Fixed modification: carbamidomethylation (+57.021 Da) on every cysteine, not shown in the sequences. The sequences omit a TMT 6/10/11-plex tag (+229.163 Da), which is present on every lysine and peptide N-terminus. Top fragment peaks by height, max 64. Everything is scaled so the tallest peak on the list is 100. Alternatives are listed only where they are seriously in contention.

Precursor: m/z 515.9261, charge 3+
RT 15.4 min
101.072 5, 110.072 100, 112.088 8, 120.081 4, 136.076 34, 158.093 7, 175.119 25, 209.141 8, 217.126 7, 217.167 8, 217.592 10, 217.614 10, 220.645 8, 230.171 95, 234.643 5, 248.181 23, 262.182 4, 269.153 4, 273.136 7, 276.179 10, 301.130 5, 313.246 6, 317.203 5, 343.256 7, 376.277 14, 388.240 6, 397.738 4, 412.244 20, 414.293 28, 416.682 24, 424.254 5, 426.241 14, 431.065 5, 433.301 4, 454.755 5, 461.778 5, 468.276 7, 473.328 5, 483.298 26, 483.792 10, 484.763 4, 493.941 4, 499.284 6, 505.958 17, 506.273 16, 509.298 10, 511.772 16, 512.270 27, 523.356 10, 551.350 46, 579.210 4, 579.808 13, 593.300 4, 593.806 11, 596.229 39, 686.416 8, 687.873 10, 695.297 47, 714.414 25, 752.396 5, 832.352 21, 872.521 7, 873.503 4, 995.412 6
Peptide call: LAHYHVCCTR (0.99)
Explained intensity: 60%
Bonds covered: 7 of 9
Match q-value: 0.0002
Protein match: Bifunctional UDP-N-acetylglucosamine 2-epimerase/N-acetylmannosamine kinase (Gne, O35826)
Protein positions: 153-162
Taxon: Rattus norvegicus
Neutral mass: 1544.756 Da
Stretches of unproven order: C7-T9
Peak annotations: 110.072: immonium H; 112.088: immonium R-NH3; 136.076: immonium Y; 158.093: y1-NH3; 175.119: y1; 230.171: tag ion; 273.136: internal HY-CO; 276.179: b3++; 301.130: internal HY; 343.256: b1; 414.293: b2; 416.682: y6++; 426.241: b5++; 523.356: a3; 551.350: b3; 596.229: y4; 686.416: a4; 695.297: y5; 714.414: b4; 832.352: y6; 995.412: y7

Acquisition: In terms of species, the sample is from Rattus norvegicus. The study asks how gonadotropin-releasing hormone (GnRH) stimulation changes protein abundance and protein phosphorylation in the rat adenohypophysis, in relation to FSH synthesis and secretion. Male rats received a GnRH analog (gonadorelin) or served as negative controls, three pooled replicates per group. Samples were TMT-labelled, combined, fractionated by high-pH HPLC and analysed for the proteome and an IMAC-enriched phosphoproteome. Sample details: material: adenohypophysis; multiplexed conditions: negative control and GnRH (gonadorelin) treated. Proteins were cut into peptides with trypsin. Setup: Q Exactive HF, HCD.